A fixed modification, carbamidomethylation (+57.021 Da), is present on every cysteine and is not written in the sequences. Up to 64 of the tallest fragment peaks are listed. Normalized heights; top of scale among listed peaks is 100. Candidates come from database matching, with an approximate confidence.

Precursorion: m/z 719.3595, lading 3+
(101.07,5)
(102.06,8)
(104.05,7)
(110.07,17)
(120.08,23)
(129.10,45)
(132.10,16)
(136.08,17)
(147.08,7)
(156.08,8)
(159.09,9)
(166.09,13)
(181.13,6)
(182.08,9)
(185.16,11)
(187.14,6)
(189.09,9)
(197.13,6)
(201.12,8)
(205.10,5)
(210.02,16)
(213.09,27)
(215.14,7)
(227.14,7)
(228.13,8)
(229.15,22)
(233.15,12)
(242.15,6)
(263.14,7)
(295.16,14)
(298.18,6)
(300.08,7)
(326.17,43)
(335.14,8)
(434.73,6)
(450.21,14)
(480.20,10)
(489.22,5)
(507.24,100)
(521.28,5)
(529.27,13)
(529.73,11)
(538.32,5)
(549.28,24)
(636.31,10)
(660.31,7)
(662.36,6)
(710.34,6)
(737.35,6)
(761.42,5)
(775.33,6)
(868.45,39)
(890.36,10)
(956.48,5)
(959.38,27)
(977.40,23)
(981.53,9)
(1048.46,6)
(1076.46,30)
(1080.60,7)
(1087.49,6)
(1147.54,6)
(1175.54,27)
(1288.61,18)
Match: RDSAVMDDSVVIPSHQVSTL
Certainty: 99%
Mods: none
Elemental formula: C90H150N26O33S
Precursor error: -0.6 ppm
Intensity explained: 42%
Taxon: Homo sapiens
Order not fixed by the main ion series: R1-V5, P13-S18
Assigned peaks:
y1 132.10
y2 233.15
y8 868.45
y8++ 434.73
y9 981.53
y10 1080.60
b5 529.27
b6 660.31
b7 775.33
b8 890.36
b9 977.40
b10 1076.46
b11 1175.54
b12 1288.61
y2-H2O 215.14
b9-H2O 959.38
b9-H2O++ 480.20
b10-H2O++ 529.73
a11 1147.54
int(IPS) 298.18
int(PSHQ) 450.21
int(PSHQV) 549.28
int(PSHQVS) 636.31
imm Q 101.07
imm M 104.05
imm H 110.07

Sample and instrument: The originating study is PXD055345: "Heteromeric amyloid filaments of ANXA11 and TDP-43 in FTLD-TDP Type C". Taxon: Homo sapiens. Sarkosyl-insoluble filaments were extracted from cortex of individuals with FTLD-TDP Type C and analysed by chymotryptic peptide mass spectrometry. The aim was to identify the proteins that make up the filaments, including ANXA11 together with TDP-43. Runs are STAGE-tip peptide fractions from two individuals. The sample: material: prefrontal cortex, sarkosyl-insoluble filament extract; clinical group: FTLD-TDP type C; extract: sarkosyl-insoluble, chymotrypsin digest; fraction: 2. Proteins were cut into peptides with chymotrypsin. Spectra from Q Exactive Plus, fragmentation method HCD.